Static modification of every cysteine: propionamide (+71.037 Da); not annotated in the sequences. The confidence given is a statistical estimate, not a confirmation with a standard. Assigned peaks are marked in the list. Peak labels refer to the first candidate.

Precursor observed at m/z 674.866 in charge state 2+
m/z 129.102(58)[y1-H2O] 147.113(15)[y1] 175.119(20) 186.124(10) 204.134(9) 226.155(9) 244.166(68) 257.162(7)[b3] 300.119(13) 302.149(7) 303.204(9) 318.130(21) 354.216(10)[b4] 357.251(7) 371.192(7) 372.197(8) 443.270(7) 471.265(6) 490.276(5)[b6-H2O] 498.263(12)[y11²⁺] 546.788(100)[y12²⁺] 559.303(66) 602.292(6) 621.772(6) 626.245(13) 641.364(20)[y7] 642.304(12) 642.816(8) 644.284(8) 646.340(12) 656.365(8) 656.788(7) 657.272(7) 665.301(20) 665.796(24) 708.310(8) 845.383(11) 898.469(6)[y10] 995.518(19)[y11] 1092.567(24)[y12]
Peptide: AGKPPGAEPPSAAAK (strong, 90%)
Elemental formula: C59H97N17O19; Share of listed intensity explained: 40%; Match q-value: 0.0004; Species: Homo sapiens; Measured neutral mass: 1347.717 Da; Order not shown by the fragments: A1-K3, G6-E8, P9-A14

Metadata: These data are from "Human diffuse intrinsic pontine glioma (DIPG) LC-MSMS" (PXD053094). This one is from Homo sapiens. Sample conditions: material: anti-Flag immunoprecipitate from whole-cell lysate; extract: Flag affinity pull-down, SDS-PAGE gel bands. Protease: trypsin. The peptide ions were fragmented by HCD; the mass spectrometer was Q Exactive HF.